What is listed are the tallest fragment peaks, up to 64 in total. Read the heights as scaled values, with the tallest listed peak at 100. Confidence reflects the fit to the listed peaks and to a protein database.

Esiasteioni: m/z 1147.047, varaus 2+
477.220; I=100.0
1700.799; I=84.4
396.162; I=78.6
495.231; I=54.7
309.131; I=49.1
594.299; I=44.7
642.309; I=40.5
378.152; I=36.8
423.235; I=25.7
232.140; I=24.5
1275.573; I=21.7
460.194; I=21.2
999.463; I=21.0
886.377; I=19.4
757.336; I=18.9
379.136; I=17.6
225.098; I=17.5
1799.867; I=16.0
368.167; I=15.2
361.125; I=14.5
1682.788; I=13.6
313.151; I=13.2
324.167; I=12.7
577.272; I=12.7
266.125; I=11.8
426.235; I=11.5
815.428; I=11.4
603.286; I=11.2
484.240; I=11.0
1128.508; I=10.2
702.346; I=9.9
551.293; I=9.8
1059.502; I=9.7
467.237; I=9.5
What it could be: {"(ac)-QHSVVPSQIFELEDGTSSYK": 0.90}
Modifications: acetylation on the N-terminus
Chemical formula: C101H153N25O36
Calculated mass: 2292.0910 Da
Intensity explained: 37%
Protein match: Heterogeneous nuclear ribonucleoprotein L-like (HNRNPLL, Q8WVV9)
Protein positions: 409-428
Observed mass: 2292.079 Da
Order not shown by the fragments: Q1-V4, P6-I9, G15-T16, S17-K20
Peaks accounted for:
477.220; I=100.0 unassigned
1700.799; I=84.4 y15
396.162; I=78.6 unassigned
495.231; I=54.7 unassigned
309.131; I=49.1 unassigned
594.299; I=44.7 unassigned
642.309; I=40.5 y6
378.152; I=36.8 unassigned
423.235; I=25.7 int. HSVV
232.140; I=24.5 unassigned
1275.573; I=21.7 y11
460.194; I=21.2 unassigned
999.463; I=21.0 y9
886.377; I=19.4 y8
757.336; I=18.9 y7
379.136; I=17.6 unassigned
225.098; I=17.5 unassigned
1799.867; I=16.0 y16
368.167; I=15.2 unassigned
361.125; I=14.5 unassigned
1682.788; I=13.6 y15-H2O
313.151; I=13.2 int. PSQ
324.167; I=12.7 int. HSV
577.272; I=12.7 unassigned
266.125; I=11.8 unassigned
426.235; I=11.5 int. PSQI
815.428; I=11.4 unassigned
603.286; I=11.2 unassigned
484.240; I=11.0 y4
1128.508; I=10.2 y10
702.346; I=9.9 int. PSQIFE
551.293; I=9.8 unassigned
1059.502; I=9.7 unassigned
467.237; I=9.5 unassigned

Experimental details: Organism: Homo sapiens. Conditions of this sample: clinical group: histologically normal; time: adult; material: CD4+ T cells; extract: basic reversed-phase peptide fractionation; method: basic reversed-phase fractionation, LTQ Orbitrap Elite; fraction: 09. Enzyme: trypsin. These are HCD spectra.